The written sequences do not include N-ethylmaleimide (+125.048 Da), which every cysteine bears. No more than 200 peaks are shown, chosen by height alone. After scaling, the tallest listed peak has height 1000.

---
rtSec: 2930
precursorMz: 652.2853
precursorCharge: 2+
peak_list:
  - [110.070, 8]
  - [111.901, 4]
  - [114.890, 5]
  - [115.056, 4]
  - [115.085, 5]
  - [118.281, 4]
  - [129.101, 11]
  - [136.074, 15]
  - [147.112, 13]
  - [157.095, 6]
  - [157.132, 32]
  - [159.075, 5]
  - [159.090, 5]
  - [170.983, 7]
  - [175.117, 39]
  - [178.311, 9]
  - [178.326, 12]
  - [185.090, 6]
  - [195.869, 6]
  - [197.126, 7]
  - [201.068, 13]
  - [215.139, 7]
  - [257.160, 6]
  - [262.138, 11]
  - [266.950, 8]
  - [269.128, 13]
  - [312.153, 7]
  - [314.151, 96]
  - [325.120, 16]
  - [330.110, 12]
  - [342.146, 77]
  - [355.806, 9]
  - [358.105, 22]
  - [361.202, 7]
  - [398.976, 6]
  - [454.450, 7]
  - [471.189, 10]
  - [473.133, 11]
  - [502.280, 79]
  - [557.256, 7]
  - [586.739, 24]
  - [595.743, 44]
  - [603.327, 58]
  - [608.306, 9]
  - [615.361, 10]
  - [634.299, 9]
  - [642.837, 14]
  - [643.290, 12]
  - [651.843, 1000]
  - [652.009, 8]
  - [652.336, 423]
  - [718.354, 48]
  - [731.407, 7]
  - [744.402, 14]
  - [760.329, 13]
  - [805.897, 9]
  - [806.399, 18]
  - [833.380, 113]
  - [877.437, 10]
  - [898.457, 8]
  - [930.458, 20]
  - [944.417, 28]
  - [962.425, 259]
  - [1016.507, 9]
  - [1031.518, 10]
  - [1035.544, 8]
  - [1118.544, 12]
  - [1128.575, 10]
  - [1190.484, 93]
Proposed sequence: LCEDDTPMVR [very strong]
Modifications: only the fixed ones
Formula: C53H86N14O20S2
Theoretical neutral mass: 1302.5584 Da
Intensity explained: 35%
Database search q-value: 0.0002
Matched peaks:
175.117  y1
257.160  y2-NH3
314.151  a2
330.110  internal CE-CO
342.146  b2
358.105  internal CE
471.189  b3
473.133  internal CED
502.280  y4
586.739  y9-H2O 2+
595.743  y9 2+
603.327  y5
718.354  y6
833.380  y7
944.417  y8-H2O
962.425  y8
1190.484  y9

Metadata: Organisms in this study: Yarrowia lipolytica and Rhodotorula toruloides. Recorded for this sample: strain: IFO0880; material: cells; method: label-free data-dependent acquisition, Orbitrap Fusion Lumos. Cleaved with trypsin. How were the ions fragmented? By HCD.